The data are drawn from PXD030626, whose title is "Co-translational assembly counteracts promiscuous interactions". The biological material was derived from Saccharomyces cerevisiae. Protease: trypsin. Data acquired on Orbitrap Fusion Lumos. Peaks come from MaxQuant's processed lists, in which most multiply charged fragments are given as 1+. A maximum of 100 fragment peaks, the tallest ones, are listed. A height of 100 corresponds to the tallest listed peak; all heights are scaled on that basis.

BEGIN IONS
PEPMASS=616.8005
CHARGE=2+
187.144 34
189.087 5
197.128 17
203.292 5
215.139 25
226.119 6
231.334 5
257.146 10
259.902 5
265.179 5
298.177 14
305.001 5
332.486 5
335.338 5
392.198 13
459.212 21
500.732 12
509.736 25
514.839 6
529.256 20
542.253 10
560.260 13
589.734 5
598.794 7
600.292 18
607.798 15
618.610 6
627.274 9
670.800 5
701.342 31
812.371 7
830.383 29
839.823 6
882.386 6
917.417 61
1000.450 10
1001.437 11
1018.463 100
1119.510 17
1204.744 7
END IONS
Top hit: LTTSETAHNMK
Probability correct: 99%
Alternative assignments: -
Modifications: none | Chemical formula: C50H85N15O19S | Theoretical neutral mass: 1231.5867 Da | Mass error: -0.2 ppm | Share of listed intensity explained: 81% | Backbone bonds with an ion: 8 of 10 | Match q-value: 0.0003 | Species: Saccharomyces cerevisiae | Neutral mass: 1231.586 Da | Order not fixed by the main ion series: N9-K11
Labelled peaks:
- 187.144: a2
- 189.087: int. TS
- 197.128: b2-H2O
- 215.139: b2
- 298.177: b3-H2O
- 392.198: y3
- 459.212: y8++
- 500.732: y9-H2O++
- 509.736: y9++
- 529.256: y4
- 560.260: y10++
- 600.292: y5
- 607.798: precursor-H2O++
- 701.342: y6
- 812.371: y7-H2O
- 830.383: y7
- 917.417: y8
- 1000.450: y9-H2O
- 1001.437: y9-NH3
- 1018.463: y9
- 1119.510: y10